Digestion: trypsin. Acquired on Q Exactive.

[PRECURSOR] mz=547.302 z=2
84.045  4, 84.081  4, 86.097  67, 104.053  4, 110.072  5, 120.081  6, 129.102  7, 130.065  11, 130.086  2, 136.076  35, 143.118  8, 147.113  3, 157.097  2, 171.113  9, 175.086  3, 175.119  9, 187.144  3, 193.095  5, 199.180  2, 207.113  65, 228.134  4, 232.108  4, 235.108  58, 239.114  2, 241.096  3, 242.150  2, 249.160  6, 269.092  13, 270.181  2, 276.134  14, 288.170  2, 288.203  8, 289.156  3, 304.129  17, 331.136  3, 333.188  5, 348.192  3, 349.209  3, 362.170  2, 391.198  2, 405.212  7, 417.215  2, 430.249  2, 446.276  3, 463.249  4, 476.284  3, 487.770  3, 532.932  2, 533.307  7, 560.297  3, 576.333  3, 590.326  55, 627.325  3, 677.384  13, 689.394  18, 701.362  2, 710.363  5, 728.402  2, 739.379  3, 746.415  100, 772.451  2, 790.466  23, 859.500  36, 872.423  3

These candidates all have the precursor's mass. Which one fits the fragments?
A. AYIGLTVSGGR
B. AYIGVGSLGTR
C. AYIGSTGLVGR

The answer is B.

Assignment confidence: very strong
Ion assignments: imm(L/I) 86.10, GV-CO internal 129.10, imm(Y) 136.08, IG-CO internal 143.12, GV internal 157.10, IG internal 171.11, y1 175.12, a2 207.11, b2 235.11, IGV internal 270.18, y3 333.19, b3 348.19, b4 405.21, y9²⁺ 430.25, y4 446.28, y5 533.31, y6 590.33, y7 689.39, y8-H2O 728.40, y8 746.42, y9 859.50